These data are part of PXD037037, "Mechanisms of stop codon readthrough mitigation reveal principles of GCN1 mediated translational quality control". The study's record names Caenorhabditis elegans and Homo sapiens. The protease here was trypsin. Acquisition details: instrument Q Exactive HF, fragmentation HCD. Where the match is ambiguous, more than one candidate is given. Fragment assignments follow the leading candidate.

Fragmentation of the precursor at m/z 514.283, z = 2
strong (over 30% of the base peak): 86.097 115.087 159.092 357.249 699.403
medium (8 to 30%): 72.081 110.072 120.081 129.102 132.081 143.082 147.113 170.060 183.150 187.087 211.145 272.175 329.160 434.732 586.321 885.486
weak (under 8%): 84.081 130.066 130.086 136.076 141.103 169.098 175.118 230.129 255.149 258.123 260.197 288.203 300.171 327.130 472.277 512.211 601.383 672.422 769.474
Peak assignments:
  147.113 y1
  260.197 y2
  357.249 y3
  472.277 y4
  586.321 y5
  699.403 y6
  885.486 y7
  143.082 b2
  329.160 b3
  129.102 y1-H2O
  130.086 y1-NH3
  434.732 y7-NH3(2+)
  115.087 a2
  183.150 int(PL-CO)
  211.145 int(PL)
  230.129 int(AW-CO)
  258.123 int(AW)
  272.175 int(WL-CO)
  300.171 int(WL)
  327.130 int(NDP)
  84.081 immonium K-NH3
  86.097 immonium L/I
  159.092 immonium W
Assignment: AAWLNDPLK (99%)
Modified residues: none
Formula: C48H74N12O13
Backbone bonds with an ion: 7 of 8
Organism: Caenorhabditis elegans
Neutral mass: 1026.551 Da